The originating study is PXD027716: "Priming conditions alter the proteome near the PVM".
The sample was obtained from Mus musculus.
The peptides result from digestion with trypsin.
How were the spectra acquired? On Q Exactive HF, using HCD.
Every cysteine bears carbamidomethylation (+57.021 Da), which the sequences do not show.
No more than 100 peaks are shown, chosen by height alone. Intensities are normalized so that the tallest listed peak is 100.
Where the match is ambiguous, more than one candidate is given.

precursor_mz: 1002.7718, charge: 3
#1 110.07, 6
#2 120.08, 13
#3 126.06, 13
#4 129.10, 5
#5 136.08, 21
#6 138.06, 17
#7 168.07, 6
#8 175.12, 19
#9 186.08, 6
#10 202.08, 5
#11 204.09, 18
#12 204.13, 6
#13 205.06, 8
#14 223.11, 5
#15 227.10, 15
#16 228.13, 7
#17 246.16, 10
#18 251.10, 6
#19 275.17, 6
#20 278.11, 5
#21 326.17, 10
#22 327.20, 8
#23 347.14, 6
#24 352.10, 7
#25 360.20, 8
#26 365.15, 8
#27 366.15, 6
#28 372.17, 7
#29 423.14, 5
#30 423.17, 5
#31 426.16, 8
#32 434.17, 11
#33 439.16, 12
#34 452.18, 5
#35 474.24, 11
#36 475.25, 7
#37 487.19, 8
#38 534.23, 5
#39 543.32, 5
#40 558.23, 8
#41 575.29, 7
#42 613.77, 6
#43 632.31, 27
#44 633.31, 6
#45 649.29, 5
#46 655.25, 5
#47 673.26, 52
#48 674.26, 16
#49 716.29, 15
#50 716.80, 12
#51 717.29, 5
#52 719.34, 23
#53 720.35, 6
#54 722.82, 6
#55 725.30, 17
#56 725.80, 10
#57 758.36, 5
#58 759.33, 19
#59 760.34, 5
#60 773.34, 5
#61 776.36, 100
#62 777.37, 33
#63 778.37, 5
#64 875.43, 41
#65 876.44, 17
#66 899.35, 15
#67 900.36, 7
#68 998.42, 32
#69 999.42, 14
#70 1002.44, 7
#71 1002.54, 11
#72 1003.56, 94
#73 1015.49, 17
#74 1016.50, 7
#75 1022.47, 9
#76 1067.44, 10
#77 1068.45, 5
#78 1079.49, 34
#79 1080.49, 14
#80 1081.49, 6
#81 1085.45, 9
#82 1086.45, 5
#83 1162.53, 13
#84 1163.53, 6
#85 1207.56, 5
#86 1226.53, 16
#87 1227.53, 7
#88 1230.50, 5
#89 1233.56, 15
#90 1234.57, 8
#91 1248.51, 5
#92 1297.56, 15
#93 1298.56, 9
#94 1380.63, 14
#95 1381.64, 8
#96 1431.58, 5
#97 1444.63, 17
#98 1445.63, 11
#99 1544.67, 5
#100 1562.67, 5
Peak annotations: imm. H (110.07) | imm. F (120.08) | imm. Y (136.08) | y1 (175.12) | internal NS (202.08) | internal M[Oxidation]G (205.06) | internal SY-CO (223.11) | internal PE (227.10) | y2 (246.16) | internal SY (251.10) | internal YN (278.11) | internal PEV (326.17) | internal SYN-H2O (347.14) | internal M[Oxidation]GM[Oxidation] (352.10) | y3 (360.20) | internal SYN (365.15) | internal FAM[Oxidation] (366.15) | b3 (372.17) | internal AM[Oxidation]GM[Oxidation] (423.14) | internal FAM[Oxidation]G (423.17) | internal HDAD (439.16) | internal SYNS (452.18) | y4 (474.24) | b4 (487.19) | b10-H2O++ (534.23) | b5 (558.23) | y5 (575.29) | y12++ (613.77) | y6 (632.31) | y6 isotope (633.31) | y13++ (649.29) | b6-H2O (655.25) | b6 (673.26) | b6 isotope (674.26) | b13-H2O++ (716.29) | b13-H2O++ isotope (716.80) | b13-H2O++ 2nd isotope (717.29) | y7 (719.34) | y7 isotope (720.35) | y14++ (722.82) | b13++ (725.30) | b13++ isotope (725.80) | y8-H2O (758.36) | y8-NH3 (759.33) | y8-NH3 isotope (760.34) | y8 (776.36) | y8 isotope (777.37) | y8 2nd isotope (778.37) | y9 (875.43) | y9 isotope (876.44) | b8 (899.35) | b8 isotope (900.36) | b9 (998.42) | b9 isotope (999.42) | y11-CH4SO (1015.49) | y11-CH4SO isotope (1016.50) | y10 (1022.47) | b10-H2O (1067.44) | b10-H2O isotope (1068.45) | y11 (1079.49) | y11 isotope (1080.49) | y11 2nd isotope (1081.49) | b10 (1085.45) | b10 isotope (1086.45) | y12-CH4SO (1162.53) | y12-CH4SO isotope (1163.53) | y12 (1226.53) | y12 isotope (1227.53) | b11-H2O (1230.50) | y13-CH4SO (1233.56) | y13-CH4SO isotope (1234.57) | b11 (1248.51) | y13 (1297.56) | y13 isotope (1298.56) | y14-CH4SO (1380.63) | y14-CH4SO isotope (1381.64) | b13-H2O (1431.58) | y14 (1444.63) | y14 isotope (1445.63) | b14-H2O (1544.67) | b14 (1562.67)
What it could be:
1) FSHDADPEVSYNSIFAM[Oxidation]GM[Oxidation]VGSGTNNAR, high
Modifications: oxidation on M17 and oxidation on M19
Elemental formula: C126H188N36O46S2
Calculated monoisotopic mass: 3005.2920 Da
Precursor mass error: +0.5 ppm
Intensity explained: 80%
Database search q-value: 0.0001
From protein: 26S proteasome non-ATPase regulatory subunit 2 (Psmd2, Q8VDM4)
Protein's organism: Mus musculus
Neutral mass: 3005.294 Da
Residues whose order the peaks leave open: F1-H3, P7-E8, N12-S13